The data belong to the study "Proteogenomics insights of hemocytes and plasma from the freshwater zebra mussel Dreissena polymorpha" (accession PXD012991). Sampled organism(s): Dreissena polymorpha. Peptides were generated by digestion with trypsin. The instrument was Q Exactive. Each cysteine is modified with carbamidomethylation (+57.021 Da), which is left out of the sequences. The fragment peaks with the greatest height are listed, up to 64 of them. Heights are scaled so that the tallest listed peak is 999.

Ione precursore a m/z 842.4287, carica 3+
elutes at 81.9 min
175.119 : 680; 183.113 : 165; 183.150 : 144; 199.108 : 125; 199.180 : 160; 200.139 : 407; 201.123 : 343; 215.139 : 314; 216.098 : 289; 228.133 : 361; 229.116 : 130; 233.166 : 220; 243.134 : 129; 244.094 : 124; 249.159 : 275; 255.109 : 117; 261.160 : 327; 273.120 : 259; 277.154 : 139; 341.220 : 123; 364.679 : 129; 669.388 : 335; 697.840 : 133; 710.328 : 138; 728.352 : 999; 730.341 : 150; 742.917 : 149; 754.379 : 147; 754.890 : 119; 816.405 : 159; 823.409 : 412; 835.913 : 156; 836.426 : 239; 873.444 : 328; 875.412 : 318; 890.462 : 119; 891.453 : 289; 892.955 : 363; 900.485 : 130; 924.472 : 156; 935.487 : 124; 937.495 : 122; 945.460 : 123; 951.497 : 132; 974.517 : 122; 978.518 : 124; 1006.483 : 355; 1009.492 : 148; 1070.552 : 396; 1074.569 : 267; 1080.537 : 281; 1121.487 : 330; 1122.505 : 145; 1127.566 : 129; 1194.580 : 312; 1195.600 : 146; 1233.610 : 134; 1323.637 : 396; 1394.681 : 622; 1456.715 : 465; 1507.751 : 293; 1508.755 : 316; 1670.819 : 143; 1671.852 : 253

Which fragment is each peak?
175.119 [y1], 710.328 [y5], 823.409 [y6], 951.497 [y7], 1080.537 [y8], 1194.580 [y9], 1323.637 [y10], 1394.681 [y11], 697.840 [y11 2+], 1507.751 [y12], 754.379 [y12 2+], 1670.819 [y13], 835.913 [y13 2+], 1070.552 [y17 2+], 273.120 [b3], 255.109 [b3-H2O], 836.426 [parent-H2O 3+], 341.220 [int. NIL], 1508.755 [y12 iso1]

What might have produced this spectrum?
GTNLENILYLAENEKLCEFVR (prob. 0.99)

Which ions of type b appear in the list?
b3.

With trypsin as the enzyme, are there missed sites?
Cleavage did not occur after K15; the total is 1.